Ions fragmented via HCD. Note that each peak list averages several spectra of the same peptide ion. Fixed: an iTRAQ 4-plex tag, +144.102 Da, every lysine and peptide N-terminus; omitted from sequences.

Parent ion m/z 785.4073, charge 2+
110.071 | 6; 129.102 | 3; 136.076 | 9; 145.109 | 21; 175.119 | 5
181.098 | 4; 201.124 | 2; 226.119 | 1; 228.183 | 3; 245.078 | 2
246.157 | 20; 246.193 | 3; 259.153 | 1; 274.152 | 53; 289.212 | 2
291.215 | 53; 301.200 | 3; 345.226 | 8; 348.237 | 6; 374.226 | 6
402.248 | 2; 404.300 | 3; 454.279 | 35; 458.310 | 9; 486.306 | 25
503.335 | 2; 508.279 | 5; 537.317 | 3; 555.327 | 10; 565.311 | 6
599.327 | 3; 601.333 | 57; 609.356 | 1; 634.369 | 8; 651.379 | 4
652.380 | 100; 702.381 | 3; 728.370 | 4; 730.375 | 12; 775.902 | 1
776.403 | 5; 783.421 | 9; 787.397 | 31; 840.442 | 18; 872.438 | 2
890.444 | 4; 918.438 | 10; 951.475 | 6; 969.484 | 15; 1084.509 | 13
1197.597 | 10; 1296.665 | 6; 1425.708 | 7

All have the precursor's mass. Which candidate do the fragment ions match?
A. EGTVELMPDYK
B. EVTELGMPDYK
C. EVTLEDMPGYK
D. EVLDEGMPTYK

D, sequence EVLDEGMPTYK.

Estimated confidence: almost certain
Assigned peaks: immonium Y 136.076 | tag ion 145.109 | internal DE 245.078 | a1 246.157 | b1 274.152 | y1 291.215 | a2 345.226 | y2 454.279 | a3 458.310 | b3 486.306 | y3-H2O 537.317 | y3 555.327 | b4 601.333 | y4-H2O 634.369 | y4 652.380 | a5 702.381 | b5 730.375 | precursor-H2O++ 776.403 | y5 783.421 | b6 787.397 | y6 840.442 | a7 890.444 | b7 918.438 | y7-H2O 951.475 | y7 969.484 | y8 1084.509 | y9 1197.597 | y10 1296.665